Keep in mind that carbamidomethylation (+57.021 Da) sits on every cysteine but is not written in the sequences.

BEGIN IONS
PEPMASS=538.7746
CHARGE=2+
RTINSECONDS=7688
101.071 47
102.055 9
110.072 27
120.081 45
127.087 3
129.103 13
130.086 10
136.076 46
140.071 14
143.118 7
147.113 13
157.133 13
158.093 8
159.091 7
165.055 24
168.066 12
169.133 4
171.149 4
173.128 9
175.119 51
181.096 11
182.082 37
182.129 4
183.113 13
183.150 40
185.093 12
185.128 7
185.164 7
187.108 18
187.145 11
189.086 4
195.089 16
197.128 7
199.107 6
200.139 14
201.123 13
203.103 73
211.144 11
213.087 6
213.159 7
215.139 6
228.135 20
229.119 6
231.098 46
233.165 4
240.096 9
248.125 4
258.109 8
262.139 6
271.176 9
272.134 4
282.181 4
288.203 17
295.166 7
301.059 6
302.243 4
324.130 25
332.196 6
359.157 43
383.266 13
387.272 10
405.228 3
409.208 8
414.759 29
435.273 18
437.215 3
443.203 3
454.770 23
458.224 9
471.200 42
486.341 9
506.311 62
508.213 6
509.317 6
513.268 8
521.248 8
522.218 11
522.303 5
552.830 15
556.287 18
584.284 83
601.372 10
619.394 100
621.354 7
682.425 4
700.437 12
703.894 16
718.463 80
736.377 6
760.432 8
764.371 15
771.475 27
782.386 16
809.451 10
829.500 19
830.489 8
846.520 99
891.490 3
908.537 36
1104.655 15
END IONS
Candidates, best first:
1) GHEFIPTIY (confidence 75%)
2) GHEFIPTLY (confidence 25%)
Leucine and isoleucine cannot be told apart here.
Observed mass: 1075.535 Da
Fragment matches, assuming the first: y1 (182.082), y2 (295.166), b2 (195.089), b3 (324.130), b4 (471.200), b5 (584.284), b7 (782.386), b7-H2O (764.371), a4 (443.203), a5 (556.287), immonium E (102.055), immonium H (110.072), immonium F (120.081), immonium Y (136.076)

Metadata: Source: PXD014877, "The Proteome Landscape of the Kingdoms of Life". Experimental condition: organism: Gallus gallus; fraction: high-pH fraction 7. The digest was prepared with trypsin. Instrument: Q Exactive (fragmentation by HCD).